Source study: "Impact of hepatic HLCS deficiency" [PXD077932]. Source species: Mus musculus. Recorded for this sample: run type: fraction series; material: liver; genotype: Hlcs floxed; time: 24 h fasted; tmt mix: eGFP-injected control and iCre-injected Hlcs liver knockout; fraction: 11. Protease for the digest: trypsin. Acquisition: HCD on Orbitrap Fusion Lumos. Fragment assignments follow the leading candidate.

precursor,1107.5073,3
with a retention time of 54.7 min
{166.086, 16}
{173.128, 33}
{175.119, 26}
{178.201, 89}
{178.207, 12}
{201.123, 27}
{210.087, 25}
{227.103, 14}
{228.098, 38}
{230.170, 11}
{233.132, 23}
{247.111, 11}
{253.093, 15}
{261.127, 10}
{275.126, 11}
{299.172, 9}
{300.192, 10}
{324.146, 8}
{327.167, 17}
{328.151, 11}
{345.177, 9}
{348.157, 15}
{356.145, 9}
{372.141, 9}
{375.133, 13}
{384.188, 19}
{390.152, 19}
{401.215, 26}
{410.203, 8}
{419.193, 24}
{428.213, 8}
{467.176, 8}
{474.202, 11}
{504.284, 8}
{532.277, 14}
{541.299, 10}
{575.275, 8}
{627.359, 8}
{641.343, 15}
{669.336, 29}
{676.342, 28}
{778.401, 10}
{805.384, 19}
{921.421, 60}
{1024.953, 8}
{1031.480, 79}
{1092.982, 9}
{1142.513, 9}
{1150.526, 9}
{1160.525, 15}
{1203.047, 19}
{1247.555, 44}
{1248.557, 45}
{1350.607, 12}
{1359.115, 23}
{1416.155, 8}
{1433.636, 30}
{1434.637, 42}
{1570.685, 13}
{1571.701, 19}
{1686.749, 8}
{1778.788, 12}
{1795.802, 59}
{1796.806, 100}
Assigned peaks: 175.119 y(1)+, 228.098 b(3)-H2O+, 327.167 b(4)-H2O+, 345.177 b(4)+, 348.157 internal TVM[Oxidation], 356.145 internal EPE, 384.188 y(3)-NH3+, 390.152 internal HHD, 401.215 y(3)+, 419.193 internal PSYA, 428.213 b(5)-CH4SO+, 474.202 b(5)-H2O+, 532.277 internal PSYAL, 541.299 b(6)-CH4SO+, 669.336 internal PSYALH, 676.342 y(5)+, 805.384 y(6)+, 1031.480 y(8)+, 1092.982 y(17)++, 1142.513 y(9)-H2O+, 1160.525 y(9)+, 1247.555 y(10)+, 1248.557 y(10)+ iso1, 1433.636 y(11)+, 1434.637 y(11)+ iso1, 1570.685 y(12)+, 1571.701 y(12)+ iso1, 1778.788 y(14)-NH3+, 1795.802 y(14)+, 1796.806 y(14)+ iso1
Assignment: GSTVM[Oxidation]IPSYALHHDPQHWSEPEEFQPER
Match probability: 0.90
PTMs: oxidation on M5
Monoisotopic mass: 3319.4993 Da
Precursor mass error: +0.2 ppm
Intensity explained: 58%
Cleavages seen: 12 of 27
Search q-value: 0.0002
Source protein: Cytochrome P450 3A11 (Cyp3a11, Q64459)
Order not shown by the fragments: G1-V4, M5-L11, H12-D14, P15-Q16, P21-E22, F24-Q25, P26-E27